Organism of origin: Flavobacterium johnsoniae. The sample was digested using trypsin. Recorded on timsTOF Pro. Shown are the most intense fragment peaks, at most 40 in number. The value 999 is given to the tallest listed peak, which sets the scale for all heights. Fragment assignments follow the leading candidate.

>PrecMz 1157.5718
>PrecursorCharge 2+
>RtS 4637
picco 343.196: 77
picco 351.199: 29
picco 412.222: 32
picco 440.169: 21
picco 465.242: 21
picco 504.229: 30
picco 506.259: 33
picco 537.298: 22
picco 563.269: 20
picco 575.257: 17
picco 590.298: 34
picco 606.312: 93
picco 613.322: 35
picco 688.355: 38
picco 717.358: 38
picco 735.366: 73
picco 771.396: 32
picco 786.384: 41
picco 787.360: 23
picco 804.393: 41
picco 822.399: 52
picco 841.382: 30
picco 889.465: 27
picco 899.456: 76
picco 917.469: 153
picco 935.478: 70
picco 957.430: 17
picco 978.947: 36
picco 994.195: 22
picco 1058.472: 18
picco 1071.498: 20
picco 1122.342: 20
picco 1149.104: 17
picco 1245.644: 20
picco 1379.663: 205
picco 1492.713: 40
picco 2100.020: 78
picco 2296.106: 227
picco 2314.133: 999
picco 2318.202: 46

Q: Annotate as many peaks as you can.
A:
y3 +FGK	351.199
y4 +N	465.242
y7 +NDF	841.382
y12	1379.663
y18	2100.020
b3 +TLQ	343.196
b4 +Y	506.259
b6 +TQ	735.366
b7 +S	822.399
b8 +L	935.478
b11 +PNV	1245.644
b6-H2O	717.358
b7-H2O	804.393
b8-H2O	917.469
p	2314.133

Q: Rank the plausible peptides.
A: TLQYTQSLPNVLDNDFNFGK
ID confidence: 99%

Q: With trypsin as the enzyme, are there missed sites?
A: Zero missed sites.

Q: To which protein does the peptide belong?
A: CarboxypepD_reg-like domain-containing protein (SAMN05444388_11198, A0A1M5TEN5), residues 642 to 661.